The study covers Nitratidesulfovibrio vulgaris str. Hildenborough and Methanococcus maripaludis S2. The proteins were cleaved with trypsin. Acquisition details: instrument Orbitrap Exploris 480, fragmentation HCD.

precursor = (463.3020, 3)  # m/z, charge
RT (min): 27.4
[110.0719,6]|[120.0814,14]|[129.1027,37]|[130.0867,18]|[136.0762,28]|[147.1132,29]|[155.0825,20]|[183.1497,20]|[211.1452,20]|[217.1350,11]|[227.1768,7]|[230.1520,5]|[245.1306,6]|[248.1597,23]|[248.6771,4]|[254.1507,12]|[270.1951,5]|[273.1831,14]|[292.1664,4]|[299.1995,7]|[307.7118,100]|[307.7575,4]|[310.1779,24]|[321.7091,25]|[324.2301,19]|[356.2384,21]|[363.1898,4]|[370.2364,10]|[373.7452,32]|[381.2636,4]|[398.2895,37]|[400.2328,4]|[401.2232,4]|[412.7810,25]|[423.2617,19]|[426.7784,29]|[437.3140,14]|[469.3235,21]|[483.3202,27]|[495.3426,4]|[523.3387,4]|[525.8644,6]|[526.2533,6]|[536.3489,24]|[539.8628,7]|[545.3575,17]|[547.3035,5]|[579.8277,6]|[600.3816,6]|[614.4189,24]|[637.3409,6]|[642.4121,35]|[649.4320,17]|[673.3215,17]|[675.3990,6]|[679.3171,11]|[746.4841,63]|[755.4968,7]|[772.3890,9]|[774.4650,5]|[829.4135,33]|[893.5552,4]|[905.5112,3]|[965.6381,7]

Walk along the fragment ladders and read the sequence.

Neutral mass 1386.884 Da (precursor m/z 463.3020, 3+).

y ions, from the C-terminus, starting at water plus a proton (19.018):
y1 147.1132: +128.0954 = K
y2 310.1779: +163.0647 = Y
y3 423.2617: +113.0838 = L/I
y4 536.3489: +113.0872 = L/I
y5 649.4320: +113.0831 = L/I
y6 746.4841: +97.0521 = P
y7 893.5552: +147.0711 = F
Spacing between the final y ion and MH+: 494.34 = unidentified residues

b ions in order from the N-terminus, measured from a proton (1.007):
b2 270.1951: +269.1878 = a gap, perhaps L/I + R
b3 398.2895: +128.0944 = K
b4 495.3426: +97.0531 = P
b5 642.4121: +147.0695 = F
b(n) 965.6381: +323.2260 = unidentified residues
What remains between the final b ion and the whole peptide (MH+, less water)? 404.24 = unidentified residues

So far the sequence reads <gap 269.1878>KPFPLLLYK, with masses in place of the unread parts. Any L could be I.

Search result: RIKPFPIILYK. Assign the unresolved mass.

269.1878: RI, 269.185 by calculation
Its calculated mass is 1386.875 Da, and the precursor gives 1386.884.

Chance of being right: 99%
Peak assignments: 746.4841 = y6; 129.1027 = y1-H2O; 398.2895 = b3; 642.4121 = b5; 373.7452 = y6++; 426.7784 = b7++; 147.1132 = y1; 136.0762 = Imm-Y; 483.3202 = b8++; 321.7091 = b5++; 536.3489 = y4; 310.1779 = y2; 614.4189 = a5; 211.1452 = internal PI; 183.1497 = internal PI-CO; 324.2301 = internal PII; 423.2617 = y3; 130.0867 = y1-NH3; 649.4320 = y5; 437.3140 = internal PIIL; 120.0814 = Imm-F; 217.1350 = internal PF-CO; 370.2364 = b6++; 227.1768 = internal II; 539.8628 = b9++; 965.6381 = b8; 600.3816 = internal PIILY; 245.1306 = internal PF; 270.1951 = b2; 381.2636 = b3-NH3; 495.3426 = b4; 893.5552 = y7; 292.1664 = y2-H2O